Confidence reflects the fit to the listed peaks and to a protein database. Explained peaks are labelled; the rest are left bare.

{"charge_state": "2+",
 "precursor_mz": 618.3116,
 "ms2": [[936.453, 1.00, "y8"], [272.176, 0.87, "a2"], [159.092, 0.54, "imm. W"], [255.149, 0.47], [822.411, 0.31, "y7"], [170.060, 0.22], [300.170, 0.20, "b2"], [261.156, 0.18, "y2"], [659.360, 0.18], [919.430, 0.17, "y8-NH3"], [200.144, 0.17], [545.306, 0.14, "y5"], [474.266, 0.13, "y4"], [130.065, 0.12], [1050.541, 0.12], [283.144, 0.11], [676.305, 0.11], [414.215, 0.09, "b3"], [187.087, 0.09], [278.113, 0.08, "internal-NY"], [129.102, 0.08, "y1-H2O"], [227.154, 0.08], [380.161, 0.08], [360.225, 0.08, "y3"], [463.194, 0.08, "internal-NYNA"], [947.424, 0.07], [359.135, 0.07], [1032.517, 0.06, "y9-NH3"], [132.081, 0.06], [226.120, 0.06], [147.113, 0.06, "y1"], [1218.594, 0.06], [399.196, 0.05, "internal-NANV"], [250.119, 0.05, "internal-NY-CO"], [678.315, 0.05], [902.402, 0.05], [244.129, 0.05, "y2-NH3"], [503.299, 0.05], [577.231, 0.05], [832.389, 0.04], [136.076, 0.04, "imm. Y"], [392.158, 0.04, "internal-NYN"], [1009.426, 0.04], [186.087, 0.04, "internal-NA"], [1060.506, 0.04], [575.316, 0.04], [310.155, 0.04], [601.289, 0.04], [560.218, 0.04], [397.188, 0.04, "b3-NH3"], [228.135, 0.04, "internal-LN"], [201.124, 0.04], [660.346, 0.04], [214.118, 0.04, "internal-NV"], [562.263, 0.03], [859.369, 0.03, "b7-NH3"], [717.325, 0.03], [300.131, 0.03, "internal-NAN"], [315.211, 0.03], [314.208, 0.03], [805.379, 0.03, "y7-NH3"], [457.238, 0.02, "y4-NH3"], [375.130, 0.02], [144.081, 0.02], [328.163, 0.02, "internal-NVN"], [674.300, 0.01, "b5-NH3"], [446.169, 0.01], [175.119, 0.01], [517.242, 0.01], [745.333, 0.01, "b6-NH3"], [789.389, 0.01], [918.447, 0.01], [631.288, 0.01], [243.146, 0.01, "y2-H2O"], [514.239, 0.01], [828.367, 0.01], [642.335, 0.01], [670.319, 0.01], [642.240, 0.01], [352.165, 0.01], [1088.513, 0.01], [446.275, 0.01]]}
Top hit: WLNYNANVNK
Est. probability: 99%
Alternative assignments: none in contention
Mods: none; Formula: C56H82N16O16; Calculated monoisotopic mass: 1234.6095 Da; Backbone bonds with an ion: 7 of 9; Observed mass: 1234.609 Da

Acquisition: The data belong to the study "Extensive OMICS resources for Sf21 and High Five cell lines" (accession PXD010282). Organisms in this study: Spodoptera frugiperda and Trichoplusia ni. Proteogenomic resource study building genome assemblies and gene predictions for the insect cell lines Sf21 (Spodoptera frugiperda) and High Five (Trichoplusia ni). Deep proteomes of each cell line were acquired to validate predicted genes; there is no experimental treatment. Proteins were cut into peptides with trypsin. Fragments with a clear isotope pattern were recalculated as singly charged ions.